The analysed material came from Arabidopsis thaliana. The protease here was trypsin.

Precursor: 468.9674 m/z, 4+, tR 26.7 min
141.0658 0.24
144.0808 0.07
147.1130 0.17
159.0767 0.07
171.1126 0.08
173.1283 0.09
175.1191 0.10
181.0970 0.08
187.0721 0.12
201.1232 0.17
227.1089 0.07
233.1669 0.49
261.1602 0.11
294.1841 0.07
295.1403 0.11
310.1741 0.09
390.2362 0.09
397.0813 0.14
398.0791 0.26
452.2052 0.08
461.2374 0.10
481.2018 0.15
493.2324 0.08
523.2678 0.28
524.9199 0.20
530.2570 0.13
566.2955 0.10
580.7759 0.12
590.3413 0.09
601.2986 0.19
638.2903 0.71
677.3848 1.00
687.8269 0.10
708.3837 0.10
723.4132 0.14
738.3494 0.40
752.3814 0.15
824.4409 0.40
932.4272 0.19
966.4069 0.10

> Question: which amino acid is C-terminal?
Lysine, symbol K.

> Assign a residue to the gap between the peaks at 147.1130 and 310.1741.
The gap comes to 163.0611. The residue that fits is tyrosine (Y), residue mass 163.0633.

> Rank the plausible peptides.
ADGGPTVDDLGHHAGYYK
Estimated probability: 99%

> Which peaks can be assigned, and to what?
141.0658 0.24 [unassigned]
144.0808 0.07 [unassigned]
147.1130 0.17 [y1]
159.0767 0.07 [a2]
171.1126 0.08 [unassigned]
173.1283 0.09 [unassigned]
175.1191 0.10 [unassigned]
181.0970 0.08 [unassigned]
187.0721 0.12 [b2]
201.1232 0.17 [unassigned]
227.1089 0.07 [unassigned]
233.1669 0.49 [unassigned]
261.1602 0.11 [unassigned]
294.1841 0.07 [unassigned]
295.1403 0.11 [unassigned]
310.1741 0.09 [y2]
390.2362 0.09 [unassigned]
397.0813 0.14 [unassigned]
398.0791 0.26 [unassigned]
452.2052 0.08 [unassigned]
461.2374 0.10 [unassigned]
481.2018 0.15 [b6-H2O]
493.2324 0.08 [unassigned]
523.2678 0.28 [y9²⁺]
524.9199 0.20 [y14³⁺]
530.2570 0.13 [y4]
566.2955 0.10 [unassigned]
580.7759 0.12 [y10²⁺]
590.3413 0.09 [unassigned]
601.2986 0.19 [y5]
638.2903 0.71 [y11²⁺]
677.3848 1.00 [unassigned]
687.8269 0.10 [y12²⁺]
708.3837 0.10 [unassigned]
723.4132 0.14 [unassigned]
738.3494 0.40 [y6]
752.3814 0.15 [unassigned]
824.4409 0.40 [unassigned]
932.4272 0.19 [y8]
966.4069 0.10 [unassigned]

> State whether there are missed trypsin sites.
None present.